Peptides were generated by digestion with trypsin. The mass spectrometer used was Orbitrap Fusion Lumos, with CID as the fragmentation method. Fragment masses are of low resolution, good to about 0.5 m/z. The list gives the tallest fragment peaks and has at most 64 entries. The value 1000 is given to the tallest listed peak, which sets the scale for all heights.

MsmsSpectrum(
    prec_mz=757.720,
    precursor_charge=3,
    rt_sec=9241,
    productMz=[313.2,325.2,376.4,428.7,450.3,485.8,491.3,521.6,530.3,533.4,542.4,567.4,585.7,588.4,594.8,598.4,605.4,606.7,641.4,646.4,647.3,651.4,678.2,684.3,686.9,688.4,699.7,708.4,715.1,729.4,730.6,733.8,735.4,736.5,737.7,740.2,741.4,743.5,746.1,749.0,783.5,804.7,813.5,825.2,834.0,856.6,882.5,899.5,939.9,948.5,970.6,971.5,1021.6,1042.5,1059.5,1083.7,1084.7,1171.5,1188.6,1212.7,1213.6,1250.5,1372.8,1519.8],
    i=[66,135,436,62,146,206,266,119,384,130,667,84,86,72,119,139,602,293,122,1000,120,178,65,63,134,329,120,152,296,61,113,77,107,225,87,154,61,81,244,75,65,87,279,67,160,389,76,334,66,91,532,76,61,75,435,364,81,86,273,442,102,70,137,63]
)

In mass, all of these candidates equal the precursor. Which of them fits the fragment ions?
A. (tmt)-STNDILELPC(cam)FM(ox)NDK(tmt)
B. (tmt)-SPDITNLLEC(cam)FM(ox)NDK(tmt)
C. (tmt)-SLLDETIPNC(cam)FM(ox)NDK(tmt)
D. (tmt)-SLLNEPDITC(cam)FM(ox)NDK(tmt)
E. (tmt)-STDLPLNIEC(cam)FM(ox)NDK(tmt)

Chosen: E ((tmt)-STDLPLNIEC(cam)FM(ox)NDK(tmt)). Looking at matched b and y ions, we get 12 for A, 16 for B, 10 for C, 11 for D and 21 for E.

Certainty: 0.99
Ions assigned: 646.4 b4, 542.4 b8²⁺, 605.4 y3, 970.6 b7, 1212.7 b9, 376.4 y1, 1059.5 y6, 856.6 b6, 530.3 y6²⁺, 1083.7 b8, 899.5 y5, 606.7 b9²⁺, 813.5 y11²⁺, 1188.6 y7, 491.3 y2, 485.8 b7²⁺, 651.4 y8²⁺, 834.0 b12²⁺, 708.4 y9²⁺, 450.3 y5²⁺, 1372.8 b10, 686.9 b10²⁺, 533.4 b3 or b8-H2O²⁺, 647.3 b4 isotope, 594.8 y7²⁺, 735.4 y4-NH3, 1213.6 b9 isotope, 948.5 b14²⁺, 1171.5 y7-NH3, 743.5 b5, 1084.7 b8 isotope, 971.5 b7 isotope, 1042.5 y6-NH3, 588.4 y3-NH3, 825.2 b12-H2O²⁺, 1519.8 b11